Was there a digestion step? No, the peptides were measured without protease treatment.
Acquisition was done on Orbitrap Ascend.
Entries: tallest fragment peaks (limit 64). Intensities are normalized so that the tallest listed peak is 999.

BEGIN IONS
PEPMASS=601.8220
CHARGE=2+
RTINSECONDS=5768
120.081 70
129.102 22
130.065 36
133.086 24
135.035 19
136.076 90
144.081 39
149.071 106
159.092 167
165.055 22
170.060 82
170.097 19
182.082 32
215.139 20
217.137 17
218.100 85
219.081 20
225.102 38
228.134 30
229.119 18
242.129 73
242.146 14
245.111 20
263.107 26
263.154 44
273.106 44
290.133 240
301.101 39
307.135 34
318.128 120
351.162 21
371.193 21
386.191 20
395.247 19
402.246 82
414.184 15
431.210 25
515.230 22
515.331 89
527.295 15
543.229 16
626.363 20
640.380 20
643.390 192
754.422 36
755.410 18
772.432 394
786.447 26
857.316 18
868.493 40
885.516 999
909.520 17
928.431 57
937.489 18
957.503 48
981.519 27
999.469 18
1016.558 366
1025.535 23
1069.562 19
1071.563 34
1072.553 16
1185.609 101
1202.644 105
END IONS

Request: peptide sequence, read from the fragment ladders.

The precursor ion at m/z 601.8220 carries charge 2+, so its neutral mass is 1201.629 Da.

The y series goes from the C-terminus, and its starting value is water plus a proton (19.018):
y 402.246: +383.228 = an unread stretch
y 515.331: +113.085 = L/I
y 643.390: +128.059 = Q
y 772.432: +129.042 = E
y 885.516: +113.084 = L/I
y 1016.558: +131.042 = M
Taking the last y ion from MH+ leaves 186.08 = W

b-ion ladder, read starting at the N-terminus, from a single proton (1.007):
b2 318.128: +317.121 = a gap that fits M + W (order open)
b3 431.210: +113.082 = L/I
b 957.503: +526.293 = an unread stretch
From: last b ion; to: whole peptide (MH+ - H2O); difference: 227.12 = a gap that fits A + R, or L/I + N, or Q + V (order open)

b 957.503 plus y 402.246 differs from the neutral mass plus two protons by 156.11 = R

These steps get as far as WMLEQLR[227.12], leaving the gaps open. I and L are not distinguished.

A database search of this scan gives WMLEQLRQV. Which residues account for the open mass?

QV accounts for the 227.12 gap (calc. 227.127).
The whole peptide comes to 1201.628 Da, against 1201.629 measured.

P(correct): 0.99
Peak labels: y7 = 885.516, y6 = 772.432, y8 = 1016.558, a2 = 290.133, y5 = 643.390, imm. W = 159.092, b2 = 318.128, parent = 1202.644, y4 = 515.331, y3 = 402.246, b7 = 957.503, y7-NH3 = 868.493, y6-H2O = 754.422, y2-H2O = 228.134, b3 = 431.210, int(LEQ) = 371.193, y5-NH3 = 626.363, y2-NH3 = 229.119, y6-NH3 = 755.410, int(EQLR) = 527.295